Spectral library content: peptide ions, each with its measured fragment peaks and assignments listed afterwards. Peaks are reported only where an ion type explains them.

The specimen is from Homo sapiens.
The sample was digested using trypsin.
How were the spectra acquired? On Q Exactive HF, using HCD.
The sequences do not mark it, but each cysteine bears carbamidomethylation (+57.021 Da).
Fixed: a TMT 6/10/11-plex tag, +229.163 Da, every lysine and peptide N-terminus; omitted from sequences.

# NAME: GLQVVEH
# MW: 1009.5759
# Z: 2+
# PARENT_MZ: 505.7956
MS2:
110.072 | 856 [imm(H)]
156.077 | 781 [y1]
228.134 | 15 [int. QV]
230.170 | 189 [whole tag]
242.150 | 14 [int. LQ]
259.196 | 15 [a1]
267.109 | 193 [y2-H2O]
285.119 | 47 [y2]
287.191 | 103 [b1]
372.280 | 101 [a2]
384.188 | 11 [y3]
400.275 | 272 [b2]
500.339 | 176 [a3]
528.334 | 1000 [b3]
599.408 | 228 [a4]
610.375 | 13 [b4-NH3]
627.403 | 479 [b4]
698.476 | 49 [a5]
726.471 | 113 [b5]
827.520 | 18 [a6]
855.514 | 29 [b6]
//
Match confidence: very strong, 98%

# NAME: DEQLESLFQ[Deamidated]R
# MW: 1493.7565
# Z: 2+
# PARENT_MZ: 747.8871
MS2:
112.087 | 67 [imm(R-NH3)]
120.081 | 302 [imm(F)]
158.092 | 101 [y1-NH3]
175.119 | 413 [y1]
230.170 | 1000 [whole tag]
304.161 | 77 [y2]
345.197 | 145 [b1]
446.245 | 82 [a2]
474.240 | 90 [b2]
602.293 | 157 [b3]
651.345 | 111 [y5]
687.385 | 67 [a4]
715.382 | 132 [b4]
844.422 | 151 [b5]
913.447 | 120 [b6-H2O]
931.456 | 172 [b6]
1150.573 | 130 [y9]
//
Match confidence: very strong, 99%

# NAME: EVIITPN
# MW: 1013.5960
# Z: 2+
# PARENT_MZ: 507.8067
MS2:
133.061 | 187 [y1]
171.113 | 35 [int. TP-CO]
197.129 | 11 [int. IT-H2O]
199.108 | 33 [int. TP]
212.103 | 17 [y2-H2O]
213.087 | 306 [y2-NH3]
215.139 | 15 [int. IT]
230.114 | 1000 [y2]
230.170 | 149 [whole tag]
331.161 | 42 [y3]
331.218 | 76 [a1]
359.212 | 256 [b1]
430.287 | 160 [a2]
458.283 | 779 [b2]
543.372 | 147 [a3]
571.368 | 869 [b3]
656.458 | 48 [a4]
684.452 | 219 [b4]
757.503 | 14 [a5]
767.488 | 47 [b5-H2O]
785.499 | 25 [b5]
//
Match confidence: very strong, 98%

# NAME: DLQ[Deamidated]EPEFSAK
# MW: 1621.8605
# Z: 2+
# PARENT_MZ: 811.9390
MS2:
120.081 | 92 [imm(F)]
230.170 | 1000 [whole tag]
345.197 | 308 [b1]
376.275 | 509 [y1]
430.286 | 82 [a2]
447.313 | 92 [y2]
458.281 | 99 [b2]
559.330 | 82 [a3]
587.324 | 255 [b3]
681.414 | 72 [y4]
688.371 | 113 [a4]
716.366 | 244 [b4]
907.508 | 192 [y6]
//
Match confidence: very strong, 99%